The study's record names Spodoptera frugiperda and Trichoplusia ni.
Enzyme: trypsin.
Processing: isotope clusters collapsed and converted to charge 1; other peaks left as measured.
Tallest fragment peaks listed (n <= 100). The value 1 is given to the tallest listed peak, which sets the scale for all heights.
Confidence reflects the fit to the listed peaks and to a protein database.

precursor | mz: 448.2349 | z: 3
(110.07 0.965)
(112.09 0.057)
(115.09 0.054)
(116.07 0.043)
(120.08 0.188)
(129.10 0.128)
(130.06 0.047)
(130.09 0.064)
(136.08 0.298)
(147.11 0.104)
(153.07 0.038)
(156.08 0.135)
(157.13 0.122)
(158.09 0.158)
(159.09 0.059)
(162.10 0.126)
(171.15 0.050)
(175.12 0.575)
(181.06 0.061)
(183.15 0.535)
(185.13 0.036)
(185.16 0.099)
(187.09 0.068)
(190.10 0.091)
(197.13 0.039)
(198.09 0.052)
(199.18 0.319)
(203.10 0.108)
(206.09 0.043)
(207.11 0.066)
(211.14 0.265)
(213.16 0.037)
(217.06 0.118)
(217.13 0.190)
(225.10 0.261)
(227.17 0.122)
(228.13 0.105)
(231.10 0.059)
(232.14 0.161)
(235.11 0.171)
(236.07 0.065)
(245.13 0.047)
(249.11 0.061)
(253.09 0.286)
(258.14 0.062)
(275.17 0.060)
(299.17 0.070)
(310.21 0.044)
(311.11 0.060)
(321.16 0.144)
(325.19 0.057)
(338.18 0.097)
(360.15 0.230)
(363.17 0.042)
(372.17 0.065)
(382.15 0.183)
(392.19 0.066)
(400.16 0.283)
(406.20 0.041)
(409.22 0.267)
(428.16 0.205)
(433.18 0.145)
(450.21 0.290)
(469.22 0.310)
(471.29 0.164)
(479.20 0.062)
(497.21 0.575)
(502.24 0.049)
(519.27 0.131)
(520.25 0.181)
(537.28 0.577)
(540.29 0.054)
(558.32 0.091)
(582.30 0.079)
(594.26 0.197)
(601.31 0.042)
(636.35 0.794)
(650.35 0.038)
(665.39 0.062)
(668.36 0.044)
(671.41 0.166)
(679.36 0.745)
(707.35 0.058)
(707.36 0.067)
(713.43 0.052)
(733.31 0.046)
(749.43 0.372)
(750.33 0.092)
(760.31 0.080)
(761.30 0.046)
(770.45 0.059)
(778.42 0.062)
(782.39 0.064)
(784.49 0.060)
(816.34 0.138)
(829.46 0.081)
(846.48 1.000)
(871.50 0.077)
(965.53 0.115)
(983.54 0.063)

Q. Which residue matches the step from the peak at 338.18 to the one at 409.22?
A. Taking the difference yields 71.04, in agreement with alanine (A), residue mass 71.04.

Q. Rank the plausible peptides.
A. PFDHPLVQAYR
Certainty: very high
Also possible: none found

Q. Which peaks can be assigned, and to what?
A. 110.07 is imm(H) | 112.09 is imm(R-NH3) | 120.08 is imm(F) | 136.08 is imm(Y) | 158.09 is y1-NH3 | 175.12 is y1 | 183.15 is internal PL-CO | 185.16 is internal LV-CO | 211.14 is internal PL | 213.16 is internal LV | 217.13 is a2 | 225.10 is internal DH-CO | 228.13 is internal VQ | 245.13 is b2 | 249.11 is b4^2 | 253.09 is internal DH | 299.17 is internal VQA | 310.21 is internal PLV | 321.16 is y2-NH3 | 338.18 is y2 | 360.15 is b3 | 363.17 is internal QAY | 392.19 is y3-NH3 | 400.16 is internal FDH | 409.22 is y3 | 469.22 is a4 | 479.20 is b4-H2O | 497.21 is b4 | 519.27 is y4-H2O | 520.25 is y4-NH3 | 537.28 is y4 | 594.26 is b5 | 679.36 is a6 | 707.35 is b6 | 749.43 is y6 | 829.46 is y7-NH3 | 846.48 is y7 | 983.54 is y8